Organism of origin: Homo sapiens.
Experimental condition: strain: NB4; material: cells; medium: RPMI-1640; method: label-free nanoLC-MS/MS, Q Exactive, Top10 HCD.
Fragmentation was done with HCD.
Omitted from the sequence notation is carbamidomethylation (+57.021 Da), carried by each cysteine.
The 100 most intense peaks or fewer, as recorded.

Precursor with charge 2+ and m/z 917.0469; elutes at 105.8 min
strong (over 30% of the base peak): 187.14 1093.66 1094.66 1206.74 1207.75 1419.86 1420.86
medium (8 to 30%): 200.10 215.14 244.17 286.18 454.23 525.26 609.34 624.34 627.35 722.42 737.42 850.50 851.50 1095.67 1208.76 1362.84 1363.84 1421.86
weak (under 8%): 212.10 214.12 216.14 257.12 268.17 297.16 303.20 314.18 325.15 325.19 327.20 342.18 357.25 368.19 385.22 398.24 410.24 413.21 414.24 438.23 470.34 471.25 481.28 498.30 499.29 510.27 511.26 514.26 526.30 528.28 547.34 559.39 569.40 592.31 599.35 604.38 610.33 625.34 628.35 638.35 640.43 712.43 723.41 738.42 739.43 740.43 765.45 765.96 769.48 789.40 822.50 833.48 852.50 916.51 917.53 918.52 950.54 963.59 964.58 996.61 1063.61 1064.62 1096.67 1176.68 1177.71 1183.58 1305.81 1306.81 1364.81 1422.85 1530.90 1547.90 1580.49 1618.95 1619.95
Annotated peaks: 187.14 is a2; 200.10 is internal AQ; 212.10 is internal PN; 214.12 is internal GGV; 215.14 is b2; 216.14 is b2 isotope; 244.17 is y2; 257.12 is internal AQG; 268.17 is b3-H2O; 286.18 is b3; 325.19 is internal LPN; 327.20 is internal GGVL; 342.18 is internal QGGV; 357.25 is y3; 414.24 is b4; 454.23 is b5-NH3; 470.34 is y4; 471.25 is b5; 510.27 is b6-H2O; 511.26 is b6-NH3; 528.28 is b6; 547.34 is y10++; 569.40 is y5; 599.35 is a7; 609.34 is b7-H2O; 610.33 is b7-NH3; 624.34 is internal PNIQ[+0.9840]AV; 625.34 is internal PNIQ[+0.9840]AV isotope; 627.35 is b7; 628.35 is b7 isotope; 640.43 is y6; 712.43 is a8; 722.42 is b8-H2O; 723.41 is b8-NH3; 740.43 is b8; 769.48 is y7; 996.61 is y9; 1064.62 is b11; 1093.66 is y10; 1094.66 is y10 isotope; 1095.67 is y10 2nd isotope; 1096.67 is y10 3rd isotope; 1206.74 is y11; 1207.75 is y11 isotope; 1208.76 is y11 2nd isotope; 1305.81 is y12; 1306.81 is y12 isotope; 1362.84 is y13; 1363.84 is y13 isotope; 1419.86 is y14; 1420.86 is y14 isotope; 1421.86 is y14 2nd isotope; 1422.85 is y14 3rd isotope; 1530.90 is y15-NH3; 1547.90 is y15; 1618.95 is y16; 1619.95 is y16 isotope
Plausible peptides:
1) TIAQGGVLPNIQ[+0.9840]AVLLPK (confident, 99%)
Mods: deamidation on Q12 | Error: +1.2 ppm | Explained intensity: 74% | Backbone bonds with an ion: 14 of 17 | Order not fixed by the main ion series: T1-I2, N10-I11, P17-K18